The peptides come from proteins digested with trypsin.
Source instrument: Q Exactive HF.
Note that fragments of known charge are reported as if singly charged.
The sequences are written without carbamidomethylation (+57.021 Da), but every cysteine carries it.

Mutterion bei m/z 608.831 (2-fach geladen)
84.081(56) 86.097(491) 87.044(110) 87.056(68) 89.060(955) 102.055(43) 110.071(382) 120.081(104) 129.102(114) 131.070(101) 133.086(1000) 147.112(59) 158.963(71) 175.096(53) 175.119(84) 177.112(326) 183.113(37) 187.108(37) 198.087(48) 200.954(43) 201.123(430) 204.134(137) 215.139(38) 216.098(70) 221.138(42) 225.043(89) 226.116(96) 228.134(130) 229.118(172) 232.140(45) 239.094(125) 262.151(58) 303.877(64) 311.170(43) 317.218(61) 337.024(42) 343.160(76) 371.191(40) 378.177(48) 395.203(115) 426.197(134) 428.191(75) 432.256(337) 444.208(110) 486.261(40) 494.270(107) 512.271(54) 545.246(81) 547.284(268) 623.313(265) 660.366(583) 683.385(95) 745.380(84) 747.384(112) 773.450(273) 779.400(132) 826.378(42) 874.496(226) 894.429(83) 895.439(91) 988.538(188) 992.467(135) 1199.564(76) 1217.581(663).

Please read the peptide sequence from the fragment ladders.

The precursor, m/z 608.831 with charge state 2+, has neutral mass 1215.647 Da.

y ions, from the C-terminus, starting at water plus a proton (19.018):
y1 175.119: +156.101 = R
y2 262.151: +87.032 = S
y4 432.256: +170.105 = a gap (could be A + V, or G + L/I, in either order)
y5 547.284: +115.028 = maybe D
y6 660.366: +113.082 = L/I
y7 773.450: +113.084 = L/I
y8 874.496: +101.046 = T
y9 988.538: +114.042 = N
Last y ion to whole peptide (MH+): 228.12 = a gap (could be D + L/I, or E + V, in either order)

With a proton (1.007) as the starting point, the b ladder from the N-terminus reads:
b2 229.118: +228.111 = a gap (could be D + L/I, or E + V, or M + P, in either order)
b3 343.160: +114.042 = N
b4 444.208: +101.048 = T

The steps fix <228.111>NTLL<115.028><170.105>SR, where a mass stands for residues that they leave open. L = Leu or Ile.

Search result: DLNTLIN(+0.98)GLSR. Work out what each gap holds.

228.111: DL, 228.111 by calculation
115.028: N(+0.98), 115.027 by calculation
170.105: GL, 170.106 by calculation
Whole peptide: calculated 1215.646 Da, measured 1215.647.

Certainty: very strong
Assignments: 86.097 = immonium L/I; 87.056 = immonium N; 175.119 = y1; 201.123 = a2; 229.118 = b2; 262.151 = y2; 343.160 = b3; 426.197 = b4-H2O; 432.256 = y4; 444.208 = b4; 486.261 = y9-NH3(2+); 547.284 = y5; 660.366 = y6; 773.450 = y7; 874.496 = y8; 988.538 = y9